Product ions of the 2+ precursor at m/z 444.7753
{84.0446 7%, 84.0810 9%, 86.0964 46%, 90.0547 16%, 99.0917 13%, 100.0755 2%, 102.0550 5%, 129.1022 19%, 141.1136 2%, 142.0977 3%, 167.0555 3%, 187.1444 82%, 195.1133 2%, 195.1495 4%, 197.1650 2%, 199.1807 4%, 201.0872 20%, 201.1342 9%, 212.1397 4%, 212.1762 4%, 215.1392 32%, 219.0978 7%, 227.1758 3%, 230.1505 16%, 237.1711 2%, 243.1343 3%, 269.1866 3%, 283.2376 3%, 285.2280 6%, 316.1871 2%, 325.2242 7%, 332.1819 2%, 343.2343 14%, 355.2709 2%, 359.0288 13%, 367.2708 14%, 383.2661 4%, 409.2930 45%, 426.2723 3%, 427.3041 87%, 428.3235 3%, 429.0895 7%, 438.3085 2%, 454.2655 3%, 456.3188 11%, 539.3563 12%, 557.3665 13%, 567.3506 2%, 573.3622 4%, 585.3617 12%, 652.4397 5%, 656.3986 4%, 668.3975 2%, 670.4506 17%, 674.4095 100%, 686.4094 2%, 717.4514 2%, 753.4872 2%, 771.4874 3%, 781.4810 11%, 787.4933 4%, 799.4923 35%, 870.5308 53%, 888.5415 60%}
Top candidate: TLTKIIEA (confidence 99%)
Share of listed intensity explained: 63%; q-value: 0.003; Source protein: Proteasome subunit beta type-1 (PSMB1, P20618); Position in protein: 91-98; Order not shown by the fragments: K4-I5
Fragment matches: 84.0446 is imm(E-H2O), 84.0810 is imm(K-NH3), 86.0964 is imm(L/I), 90.0547 is y1, 102.0550 is imm(E), 187.1444 is a2, 199.1807 is int II-CO, 201.0872 is y2-H2O, 212.1397 is int TK-H2O, 215.1392 is b2, 219.0978 is y2, 227.1758 is int II, 230.1505 is int TK, 243.1343 is int IE, 316.1871 is b3, 325.2242 is int LTK-H2O, 332.1819 is y3, 343.2343 is int LTK, 355.2709 is int KII, 426.2723 is b4-H2O, 456.3188 is int LTKI, 539.3563 is b5-H2O, 557.3665 is b5, 573.3622 is y5, 652.4397 is b6-H2O, 656.3986 is y6-H2O, 670.4506 is b6, 674.4095 is y6, 781.4810 is b7-H2O, 787.4933 is y7, 799.4923 is b7, 888.5415 is precursor

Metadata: This sample is of Homo sapiens origin. HLA-I complexes from SK-N-MC/HLA-A*02:01 cells were immunoprecipitated (bb7.2 then w6/32) and acid-eluted. Peptides were fractionated on monolithic C18 RP-HPLC into pools, then analysed label-free on an Orbitrap Fusion. These peptides were analyzed without prior protease digestion. What were the spectra measured on? Orbitrap Fusion.